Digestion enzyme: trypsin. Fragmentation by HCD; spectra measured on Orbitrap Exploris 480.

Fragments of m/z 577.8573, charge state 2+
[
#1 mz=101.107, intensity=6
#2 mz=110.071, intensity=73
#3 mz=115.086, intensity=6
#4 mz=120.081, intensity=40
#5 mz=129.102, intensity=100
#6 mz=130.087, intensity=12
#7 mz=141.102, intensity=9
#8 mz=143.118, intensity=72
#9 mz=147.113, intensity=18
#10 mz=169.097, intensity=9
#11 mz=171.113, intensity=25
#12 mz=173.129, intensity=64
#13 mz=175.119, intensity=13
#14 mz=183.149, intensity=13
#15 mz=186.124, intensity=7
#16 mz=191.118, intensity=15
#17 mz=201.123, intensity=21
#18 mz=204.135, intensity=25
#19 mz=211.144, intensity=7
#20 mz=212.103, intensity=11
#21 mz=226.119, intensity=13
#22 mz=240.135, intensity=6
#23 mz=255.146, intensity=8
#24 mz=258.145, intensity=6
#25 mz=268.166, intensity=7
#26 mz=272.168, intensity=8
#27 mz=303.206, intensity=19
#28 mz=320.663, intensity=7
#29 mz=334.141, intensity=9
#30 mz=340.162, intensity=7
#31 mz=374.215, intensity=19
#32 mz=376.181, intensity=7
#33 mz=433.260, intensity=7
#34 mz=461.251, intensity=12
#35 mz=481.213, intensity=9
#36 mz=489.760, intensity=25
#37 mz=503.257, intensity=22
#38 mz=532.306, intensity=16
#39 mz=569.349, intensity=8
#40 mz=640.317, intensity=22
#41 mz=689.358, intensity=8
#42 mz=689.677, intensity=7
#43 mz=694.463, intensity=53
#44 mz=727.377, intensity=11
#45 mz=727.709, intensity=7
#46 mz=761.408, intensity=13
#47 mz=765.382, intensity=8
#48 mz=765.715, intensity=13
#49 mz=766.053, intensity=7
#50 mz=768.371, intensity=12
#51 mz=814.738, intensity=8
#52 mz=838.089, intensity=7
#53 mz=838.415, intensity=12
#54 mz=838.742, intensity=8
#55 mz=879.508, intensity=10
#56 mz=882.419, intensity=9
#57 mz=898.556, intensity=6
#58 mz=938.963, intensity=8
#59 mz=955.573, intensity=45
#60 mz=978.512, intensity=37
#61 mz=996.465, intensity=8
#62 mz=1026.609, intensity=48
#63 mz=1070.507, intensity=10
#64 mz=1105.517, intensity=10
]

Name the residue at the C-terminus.
R, arginine.

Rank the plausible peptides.
1. KAGGFPLIVPR | 0.99

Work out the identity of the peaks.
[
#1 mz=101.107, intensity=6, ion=a1
#2 mz=110.071, intensity=73, ion=unknown
#3 mz=115.086, intensity=6, ion=unknown
#4 mz=120.081, intensity=40, ion=imm F
#5 mz=129.102, intensity=100, ion=unknown
#6 mz=130.087, intensity=12, ion=unknown
#7 mz=141.102, intensity=9, ion=unknown
#8 mz=143.118, intensity=72, ion=unknown
#9 mz=147.113, intensity=18, ion=unknown
#10 mz=169.097, intensity=9, ion=unknown
#11 mz=171.113, intensity=25, ion=unknown
#12 mz=173.129, intensity=64, ion=unknown
#13 mz=175.119, intensity=13, ion=y1
#14 mz=183.149, intensity=13, ion=unknown
#15 mz=186.124, intensity=7, ion=unknown
#16 mz=191.118, intensity=15, ion=unknown
#17 mz=201.123, intensity=21, ion=unknown
#18 mz=204.135, intensity=25, ion=unknown
#19 mz=211.144, intensity=7, ion=unknown
#20 mz=212.103, intensity=11, ion=unknown
#21 mz=226.119, intensity=13, ion=unknown
#22 mz=240.135, intensity=6, ion=b3-NH3
#23 mz=255.146, intensity=8, ion=y2-NH3
#24 mz=258.145, intensity=6, ion=unknown
#25 mz=268.166, intensity=7, ion=unknown
#26 mz=272.168, intensity=8, ion=unknown
#27 mz=303.206, intensity=19, ion=unknown
#28 mz=320.663, intensity=7, ion=unknown
#29 mz=334.141, intensity=9, ion=unknown
#30 mz=340.162, intensity=7, ion=unknown
#31 mz=374.215, intensity=19, ion=unknown
#32 mz=376.181, intensity=7, ion=unknown
#33 mz=433.260, intensity=7, ion=unknown
#34 mz=461.251, intensity=12, ion=b5
#35 mz=481.213, intensity=9, ion=unknown
#36 mz=489.760, intensity=25, ion=unknown
#37 mz=503.257, intensity=22, ion=unknown
#38 mz=532.306, intensity=16, ion=unknown
#39 mz=569.349, intensity=8, ion=p-NH3^2
#40 mz=640.317, intensity=22, ion=unknown
#41 mz=689.358, intensity=8, ion=unknown
#42 mz=689.677, intensity=7, ion=unknown
#43 mz=694.463, intensity=53, ion=y6
#44 mz=727.377, intensity=11, ion=unknown
#45 mz=727.709, intensity=7, ion=unknown
#46 mz=761.408, intensity=13, ion=unknown
#47 mz=765.382, intensity=8, ion=unknown
#48 mz=765.715, intensity=13, ion=unknown
#49 mz=766.053, intensity=7, ion=unknown
#50 mz=768.371, intensity=12, ion=unknown
#51 mz=814.738, intensity=8, ion=unknown
#52 mz=838.089, intensity=7, ion=unknown
#53 mz=838.415, intensity=12, ion=unknown
#54 mz=838.742, intensity=8, ion=unknown
#55 mz=879.508, intensity=10, ion=unknown
#56 mz=882.419, intensity=9, ion=unknown
#57 mz=898.556, intensity=6, ion=y8
#58 mz=938.963, intensity=8, ion=unknown
#59 mz=955.573, intensity=45, ion=y9
#60 mz=978.512, intensity=37, ion=unknown
#61 mz=996.465, intensity=8, ion=unknown
#62 mz=1026.609, intensity=48, ion=y10
#63 mz=1070.507, intensity=10, ion=unknown
#64 mz=1105.517, intensity=10, ion=unknown
]